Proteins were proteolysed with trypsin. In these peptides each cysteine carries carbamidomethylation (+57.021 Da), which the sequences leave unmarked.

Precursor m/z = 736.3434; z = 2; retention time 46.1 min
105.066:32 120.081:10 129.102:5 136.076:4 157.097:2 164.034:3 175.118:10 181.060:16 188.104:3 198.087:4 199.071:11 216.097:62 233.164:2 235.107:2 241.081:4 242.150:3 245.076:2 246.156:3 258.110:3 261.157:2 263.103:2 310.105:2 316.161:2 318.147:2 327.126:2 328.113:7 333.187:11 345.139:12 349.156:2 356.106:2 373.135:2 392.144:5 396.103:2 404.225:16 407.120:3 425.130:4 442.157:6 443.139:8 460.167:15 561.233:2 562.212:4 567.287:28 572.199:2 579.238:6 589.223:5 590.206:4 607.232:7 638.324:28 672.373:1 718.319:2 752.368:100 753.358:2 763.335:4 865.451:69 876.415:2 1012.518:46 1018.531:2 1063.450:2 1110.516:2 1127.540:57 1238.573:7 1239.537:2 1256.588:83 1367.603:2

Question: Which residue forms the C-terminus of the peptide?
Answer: Arginine, i.e. R.

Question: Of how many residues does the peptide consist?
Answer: 13 residues in total.

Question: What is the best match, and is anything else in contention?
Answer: SQEDFINAYASAR
Probability: 99%

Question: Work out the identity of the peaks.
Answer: 120.081 -> imm(F), 136.076 -> imm(Y), 175.118 -> y1, 188.104 -> a2, 198.087 -> b2-H2O, 199.071 -> b2-NH3, 216.097 -> b2, 233.164 -> internal FI-CO, 235.107 -> internal AY, 245.076 -> internal ED, 246.156 -> y2, 258.110 -> internal QE, 261.157 -> internal FI, 263.103 -> internal DF, 316.161 -> y3-NH3, 327.126 -> b3-H2O, 328.113 -> b3-NH3, 333.187 -> y3, 345.139 -> b3, 373.135 -> internal QED, 392.144 -> internal EDF, 404.225 -> y4, 442.157 -> b4-H2O, 443.139 -> b4-NH3, 460.167 -> b4, 567.287 -> y5, 579.238 -> a5, 589.223 -> b5-H2O, 590.206 -> b5-NH3, 607.232 -> b5, 638.324 -> y6, 752.368 -> y7, 865.451 -> y8, 1012.518 -> y9, 1110.516 -> y10-NH3, 1127.540 -> y10, 1238.573 -> y11-H2O, 1256.588 -> y11